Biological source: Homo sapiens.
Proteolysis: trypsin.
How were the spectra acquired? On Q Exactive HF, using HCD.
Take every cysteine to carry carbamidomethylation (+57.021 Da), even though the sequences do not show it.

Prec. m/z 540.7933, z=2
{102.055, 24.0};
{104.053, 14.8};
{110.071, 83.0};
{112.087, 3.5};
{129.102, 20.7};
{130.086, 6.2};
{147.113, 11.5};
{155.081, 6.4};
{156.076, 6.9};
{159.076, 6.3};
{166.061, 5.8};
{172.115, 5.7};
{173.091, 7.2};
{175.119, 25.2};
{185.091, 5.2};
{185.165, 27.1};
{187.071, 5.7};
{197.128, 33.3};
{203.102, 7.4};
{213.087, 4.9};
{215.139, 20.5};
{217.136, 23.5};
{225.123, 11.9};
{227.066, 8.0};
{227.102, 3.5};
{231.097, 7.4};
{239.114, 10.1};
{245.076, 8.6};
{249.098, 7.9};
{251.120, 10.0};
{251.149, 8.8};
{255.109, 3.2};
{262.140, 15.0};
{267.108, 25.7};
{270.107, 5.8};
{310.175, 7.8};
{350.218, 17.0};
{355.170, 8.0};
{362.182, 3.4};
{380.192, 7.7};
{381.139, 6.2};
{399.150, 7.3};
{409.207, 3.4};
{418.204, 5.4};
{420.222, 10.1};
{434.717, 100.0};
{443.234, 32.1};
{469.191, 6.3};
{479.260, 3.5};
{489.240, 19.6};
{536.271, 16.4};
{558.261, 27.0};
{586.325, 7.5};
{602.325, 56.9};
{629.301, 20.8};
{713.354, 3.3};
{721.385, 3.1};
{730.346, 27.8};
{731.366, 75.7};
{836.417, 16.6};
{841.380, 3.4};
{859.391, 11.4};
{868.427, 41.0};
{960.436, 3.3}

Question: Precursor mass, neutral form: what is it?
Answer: Taking the proton mass 1.00728 off the m/z and then multiplying by 2 gives 1079.572 Da.

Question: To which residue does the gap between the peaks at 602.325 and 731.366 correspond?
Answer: The gap equals 129.041 and corresponds to glutamate (E), which has a residue mass of 129.043.

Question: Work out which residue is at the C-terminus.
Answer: R, arginine.

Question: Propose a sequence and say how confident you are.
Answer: VIHELANER (confident)

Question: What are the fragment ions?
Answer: 102.055 immonium E, 110.071 immonium H, 112.087 immonium R-NH3, 175.119 y(1)+, 185.165 a(2)+, 239.114 HE-CO internal, 249.098 HE-H2O internal, 251.149 IH internal, 267.108 HE internal, 350.218 b(3)+, 362.182 IHE-H2O internal, 380.192 IHE internal, 418.204 y(3)+, 434.717 y(7)++, 479.260 b(4)+, 489.240 y(4)+, 602.325 y(5)+, 713.354 y(6)-H2O+, 731.366 y(6)+, 868.427 y(7)+

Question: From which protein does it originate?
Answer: DNA topoisomerase 2-beta (TOP2B, Q02880), residues 309 to 317.

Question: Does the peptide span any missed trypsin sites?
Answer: None were missed.

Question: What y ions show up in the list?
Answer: y1, y3, y4, y5, y6 and y7.